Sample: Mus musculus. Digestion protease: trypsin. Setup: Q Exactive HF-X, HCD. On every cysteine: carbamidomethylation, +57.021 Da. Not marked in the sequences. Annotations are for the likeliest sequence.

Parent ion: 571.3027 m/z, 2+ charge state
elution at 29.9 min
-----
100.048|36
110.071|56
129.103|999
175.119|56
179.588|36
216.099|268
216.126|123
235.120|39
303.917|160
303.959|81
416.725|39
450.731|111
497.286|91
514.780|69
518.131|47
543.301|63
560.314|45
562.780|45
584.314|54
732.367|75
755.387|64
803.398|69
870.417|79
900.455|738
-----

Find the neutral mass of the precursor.
That works out to 1140.591 Da: (m/z − 1.00728) × 2.

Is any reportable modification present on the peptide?
Yes. To report: acetylation on the N-terminus.

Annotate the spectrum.
175.12  y1
560.31  y6
732.37  y8
803.40  y9
900.46  y10
450.73  y10++
514.78  y11++
562.78  precursor-NH3++

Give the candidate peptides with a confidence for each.
(+42.01)-AKPAGDAAVGSR
Conf.: 99%
Not ruled out: -

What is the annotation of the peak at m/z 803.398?
The peak at m/z 803.398 is y9: the last 9 residues (AGDAAVGSR), charge 1+.

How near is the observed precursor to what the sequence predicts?
Referenced to the computed m/z of 571.3016, the error is +1.8 ppm.

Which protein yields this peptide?
tRNA endonuclease ANKZF1 (Ankzf1, Q80UU1), residues 2 to 13.